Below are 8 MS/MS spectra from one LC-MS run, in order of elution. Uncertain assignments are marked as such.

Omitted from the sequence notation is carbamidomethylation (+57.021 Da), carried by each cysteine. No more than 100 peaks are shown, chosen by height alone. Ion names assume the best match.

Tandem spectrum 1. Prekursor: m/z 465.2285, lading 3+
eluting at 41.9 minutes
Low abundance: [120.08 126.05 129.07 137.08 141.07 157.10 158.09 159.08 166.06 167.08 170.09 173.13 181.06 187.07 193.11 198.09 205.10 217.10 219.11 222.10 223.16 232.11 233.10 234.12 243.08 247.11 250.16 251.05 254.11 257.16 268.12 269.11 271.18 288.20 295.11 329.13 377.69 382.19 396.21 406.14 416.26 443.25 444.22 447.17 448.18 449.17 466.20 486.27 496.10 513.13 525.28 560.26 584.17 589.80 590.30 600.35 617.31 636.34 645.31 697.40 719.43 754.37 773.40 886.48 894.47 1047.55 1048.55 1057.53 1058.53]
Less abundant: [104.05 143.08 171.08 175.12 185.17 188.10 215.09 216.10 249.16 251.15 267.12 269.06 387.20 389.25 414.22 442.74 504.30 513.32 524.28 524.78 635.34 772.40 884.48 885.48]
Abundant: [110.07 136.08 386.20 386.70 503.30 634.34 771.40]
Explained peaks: -
Candidate: not identified

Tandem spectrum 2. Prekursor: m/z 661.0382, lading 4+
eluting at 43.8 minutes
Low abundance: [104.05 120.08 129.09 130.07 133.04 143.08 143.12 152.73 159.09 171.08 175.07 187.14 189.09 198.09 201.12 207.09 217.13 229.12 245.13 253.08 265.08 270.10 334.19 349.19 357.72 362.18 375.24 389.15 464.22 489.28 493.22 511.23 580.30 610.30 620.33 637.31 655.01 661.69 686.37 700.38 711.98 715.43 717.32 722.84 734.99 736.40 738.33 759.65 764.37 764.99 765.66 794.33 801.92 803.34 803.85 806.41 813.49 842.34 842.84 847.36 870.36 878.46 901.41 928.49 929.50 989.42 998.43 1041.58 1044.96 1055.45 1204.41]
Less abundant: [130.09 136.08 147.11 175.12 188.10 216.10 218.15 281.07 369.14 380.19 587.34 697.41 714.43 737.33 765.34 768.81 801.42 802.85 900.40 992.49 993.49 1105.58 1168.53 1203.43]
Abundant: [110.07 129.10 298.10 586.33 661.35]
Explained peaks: immonium M at 104.05, immonium H at 110.07, y1-H2O at 129.10, y1-NH3 at 130.09, a1 at 133.04, immonium Y at 136.08, y1 at 147.11, immonium W at 159.09, y2-NH3 at 201.12, y2 at 218.15, a2 at 270.10, b2 at 298.10, y3 at 349.19, b3 at 369.14, internal SWD at 389.15, y4 at 464.22, y6 at 737.33, y6 isotope at 738.33, b19^3 at 764.99, b13-H2O^2 at 765.34, b14-NH3^2 at 794.33, b14^2 at 802.85, y7 at 900.40, y7 isotope at 901.41
Candidate: CHAANPNGRYYWGGHYSWDMAK, 0.90
Chemical formula: C118H157N35O32S2
Mass error: +2.3 ppm
Source protein: Fibrinogen beta chain (FGB, A0A6J2DE39)

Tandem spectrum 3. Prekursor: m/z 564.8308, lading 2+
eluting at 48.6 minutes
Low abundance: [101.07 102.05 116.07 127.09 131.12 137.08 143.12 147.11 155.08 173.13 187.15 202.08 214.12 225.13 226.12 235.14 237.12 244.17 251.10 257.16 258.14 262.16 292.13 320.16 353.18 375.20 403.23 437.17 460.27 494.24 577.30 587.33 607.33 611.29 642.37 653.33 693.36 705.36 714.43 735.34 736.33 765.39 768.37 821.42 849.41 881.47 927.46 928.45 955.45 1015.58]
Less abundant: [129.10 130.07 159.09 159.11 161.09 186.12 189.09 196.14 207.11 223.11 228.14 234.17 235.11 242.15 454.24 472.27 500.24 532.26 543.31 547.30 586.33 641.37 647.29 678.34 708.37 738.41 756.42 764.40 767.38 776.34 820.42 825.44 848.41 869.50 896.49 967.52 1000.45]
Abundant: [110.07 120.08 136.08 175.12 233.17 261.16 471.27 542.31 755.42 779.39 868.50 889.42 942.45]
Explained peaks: immonium Q at 101.07, immonium F at 120.08, y1 at 175.12, a2 at 233.17, a2 isotope at 234.17, b2 at 261.16, b2 isotope at 262.16, y4-NH3 at 454.24, y4 at 471.27, y4 isotope at 472.27, y5 at 542.31, y5 isotope at 543.31, y6 at 641.37, y6 isotope at 642.37, y7 at 755.42, y7 isotope at 756.42, y8 at 868.50, y8 isotope at 869.50, y9 at 1015.58
Candidate: IFINVAPQAR, 0.98
Chemical formula: C52H85N15O13
Mass error: +1.7 ppm
Source protein: A disintegrin and metalloproteinase with thrombospondin motifs 13 isoform X1 (ADAMTS13, A0A6J2EMJ7)

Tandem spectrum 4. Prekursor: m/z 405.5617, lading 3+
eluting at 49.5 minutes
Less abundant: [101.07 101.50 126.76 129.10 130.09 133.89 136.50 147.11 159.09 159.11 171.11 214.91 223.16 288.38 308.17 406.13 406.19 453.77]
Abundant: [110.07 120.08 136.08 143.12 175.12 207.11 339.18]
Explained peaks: -
Candidate: no reliable match

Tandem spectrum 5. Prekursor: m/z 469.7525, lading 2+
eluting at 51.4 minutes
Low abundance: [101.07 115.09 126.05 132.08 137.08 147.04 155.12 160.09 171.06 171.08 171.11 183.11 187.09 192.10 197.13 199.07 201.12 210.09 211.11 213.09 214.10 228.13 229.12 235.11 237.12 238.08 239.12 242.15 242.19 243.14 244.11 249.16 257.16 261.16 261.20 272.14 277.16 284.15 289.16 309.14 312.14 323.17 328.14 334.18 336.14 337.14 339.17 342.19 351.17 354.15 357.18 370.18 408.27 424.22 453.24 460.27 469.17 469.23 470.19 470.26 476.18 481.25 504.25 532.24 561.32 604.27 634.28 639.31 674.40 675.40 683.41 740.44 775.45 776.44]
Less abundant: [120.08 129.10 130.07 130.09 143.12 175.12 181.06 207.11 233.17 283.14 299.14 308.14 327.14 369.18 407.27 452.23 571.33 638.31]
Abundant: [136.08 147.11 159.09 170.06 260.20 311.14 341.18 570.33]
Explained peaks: -
Candidate: no confident match

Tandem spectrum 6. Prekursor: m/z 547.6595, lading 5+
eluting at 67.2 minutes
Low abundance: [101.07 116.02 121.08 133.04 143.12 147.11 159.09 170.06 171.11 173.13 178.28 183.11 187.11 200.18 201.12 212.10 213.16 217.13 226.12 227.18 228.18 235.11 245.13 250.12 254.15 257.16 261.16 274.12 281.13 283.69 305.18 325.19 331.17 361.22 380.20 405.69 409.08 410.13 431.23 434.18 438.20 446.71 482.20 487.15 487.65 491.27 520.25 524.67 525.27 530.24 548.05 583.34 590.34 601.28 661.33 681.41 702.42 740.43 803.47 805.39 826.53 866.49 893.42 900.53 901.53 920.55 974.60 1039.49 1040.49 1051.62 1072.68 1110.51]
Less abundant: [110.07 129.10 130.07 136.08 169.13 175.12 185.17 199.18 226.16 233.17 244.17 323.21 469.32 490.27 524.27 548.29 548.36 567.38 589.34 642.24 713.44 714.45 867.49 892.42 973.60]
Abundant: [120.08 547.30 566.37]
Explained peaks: -
Candidate: no confident match

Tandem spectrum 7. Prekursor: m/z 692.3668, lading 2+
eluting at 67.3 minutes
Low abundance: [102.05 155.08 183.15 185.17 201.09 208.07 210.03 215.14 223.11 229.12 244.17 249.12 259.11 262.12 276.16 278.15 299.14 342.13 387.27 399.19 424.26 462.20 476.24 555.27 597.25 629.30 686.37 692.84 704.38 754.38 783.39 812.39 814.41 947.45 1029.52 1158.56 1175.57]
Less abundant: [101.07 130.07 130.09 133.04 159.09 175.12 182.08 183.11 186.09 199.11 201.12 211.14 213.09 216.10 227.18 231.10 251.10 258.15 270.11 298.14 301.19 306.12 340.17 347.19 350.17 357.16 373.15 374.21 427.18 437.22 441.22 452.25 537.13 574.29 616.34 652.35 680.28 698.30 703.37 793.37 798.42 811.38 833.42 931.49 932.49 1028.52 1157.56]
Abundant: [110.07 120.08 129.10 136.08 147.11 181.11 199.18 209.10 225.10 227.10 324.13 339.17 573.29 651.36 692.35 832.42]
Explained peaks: immonium E at 102.05, immonium F at 120.08, y1-H2O at 129.10, y1-NH3 at 130.09, immonium Y at 136.08, y1 at 147.11, a2 at 199.18, b2 at 227.18, y2 at 278.15, y3 at 441.22, y5 at 651.36, y6 at 798.42, y8 at 1028.52, y8 isotope at 1029.52, y9 at 1157.56, y9 isotope at 1158.56
Candidate: LLETEFPLYMK, 0.90
Chemical formula: C66H102N12O18S
Mass error: +2.5 ppm
Source protein: Protein S100 (S100A8, A0A6J2ENV6)

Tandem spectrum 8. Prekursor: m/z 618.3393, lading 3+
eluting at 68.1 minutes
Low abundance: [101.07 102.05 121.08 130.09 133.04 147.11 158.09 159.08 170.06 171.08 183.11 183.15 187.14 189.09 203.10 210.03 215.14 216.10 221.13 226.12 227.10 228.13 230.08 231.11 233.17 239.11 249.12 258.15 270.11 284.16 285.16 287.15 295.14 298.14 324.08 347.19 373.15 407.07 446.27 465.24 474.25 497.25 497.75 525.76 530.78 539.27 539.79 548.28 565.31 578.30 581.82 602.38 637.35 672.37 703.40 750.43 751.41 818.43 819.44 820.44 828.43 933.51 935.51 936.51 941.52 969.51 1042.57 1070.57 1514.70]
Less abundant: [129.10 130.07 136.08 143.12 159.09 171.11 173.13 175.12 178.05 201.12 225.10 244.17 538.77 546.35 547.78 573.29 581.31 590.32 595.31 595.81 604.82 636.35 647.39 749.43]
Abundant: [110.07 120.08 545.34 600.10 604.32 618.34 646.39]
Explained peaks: -
Candidate: no peptide assigned

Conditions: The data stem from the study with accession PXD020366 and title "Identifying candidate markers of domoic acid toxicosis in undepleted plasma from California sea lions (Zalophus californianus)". In terms of species, the sample is from Zalophus californianus. Experimental condition: material: plasma, undepleted. Enzymatic digestion was performed using trypsin. Acquired on Orbitrap Fusion Lumos.